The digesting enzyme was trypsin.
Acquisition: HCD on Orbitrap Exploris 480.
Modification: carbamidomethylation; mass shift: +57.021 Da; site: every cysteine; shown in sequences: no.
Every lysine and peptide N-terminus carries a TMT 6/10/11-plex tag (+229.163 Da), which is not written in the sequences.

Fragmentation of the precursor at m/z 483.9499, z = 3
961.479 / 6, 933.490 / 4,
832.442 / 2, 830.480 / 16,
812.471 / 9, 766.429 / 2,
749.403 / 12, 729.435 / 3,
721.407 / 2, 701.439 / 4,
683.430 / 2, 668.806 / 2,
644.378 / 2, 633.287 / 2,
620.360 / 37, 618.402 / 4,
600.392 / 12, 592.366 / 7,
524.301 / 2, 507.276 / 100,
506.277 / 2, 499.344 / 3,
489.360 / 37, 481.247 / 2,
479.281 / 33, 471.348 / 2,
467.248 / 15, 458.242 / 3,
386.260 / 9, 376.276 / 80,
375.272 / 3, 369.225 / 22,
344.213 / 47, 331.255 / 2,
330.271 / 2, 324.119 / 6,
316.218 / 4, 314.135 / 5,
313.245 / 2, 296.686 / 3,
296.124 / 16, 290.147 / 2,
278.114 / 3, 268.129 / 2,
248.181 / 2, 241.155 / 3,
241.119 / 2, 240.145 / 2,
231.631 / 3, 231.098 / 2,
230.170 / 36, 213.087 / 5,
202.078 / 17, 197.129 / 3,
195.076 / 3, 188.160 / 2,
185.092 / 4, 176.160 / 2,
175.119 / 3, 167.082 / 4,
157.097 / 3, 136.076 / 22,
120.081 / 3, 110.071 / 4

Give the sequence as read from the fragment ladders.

Converting the precursor at m/z 483.9499 (3+) to neutral mass gives 1448.828 Da.

Series: y; read from: C-terminus; start: water plus a proton (19.018):
y1 376.276: +357.258 = K(+229.16)
y2 489.360: +113.084 = L/I
y3 618.402: +129.042 = E
y4 701.439: +83.037 = T(-18.01)
y5 830.480: +129.041 = E
Gap between the last y ion and the whole peptide (MH+): 619.36 = residues not identified by this step

b-ion ladder, read starting at the N-terminus, from a single proton (1.007):
b1 344.213: +343.206 = N with the terminal +229.16
b2 507.276: +163.063 = Y
b3 620.360: +113.084 = L/I
b4 749.403: +129.043 = E
b5 832.442: +83.039 = T(-18.01)
b6 961.479: +129.037 = E
From the last b ion up to MH+ less water: 470.35 = possibly K(+229.16) + L/I

Answer: the peptide is NYIET(-h2o)EIK, with calculated mass 1448.828 Da. Telling L from I takes more than these masses.

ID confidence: 90%
Identified fragments: 136.076 (immonium Y) | 185.092 (internal-ET(-h2o)-CO) | 195.076 (internal-ET(-h2o)-H2O) | 213.087 (internal-ET(-h2o)) | 230.170 (whole tag) | 316.218 (a1+) | 344.213 (b1+) | 376.276 (y1+) | 471.348 (y2-H2O+) | 479.281 (a2+) | 489.360 (y2+) | 507.276 (b2+) | 592.366 (a3+) | 600.392 (y3-H2O+) | 618.402 (y3+) | 620.360 (b3+) | 683.430 (y4-H2O+) | 701.439 (y4+) | 721.407 (a4+) | 749.403 (b4+) | 812.471 (y5-H2O+) | 830.480 (y5+) | 832.442 (b5+) | 933.490 (a6+) | 961.479 (b6+)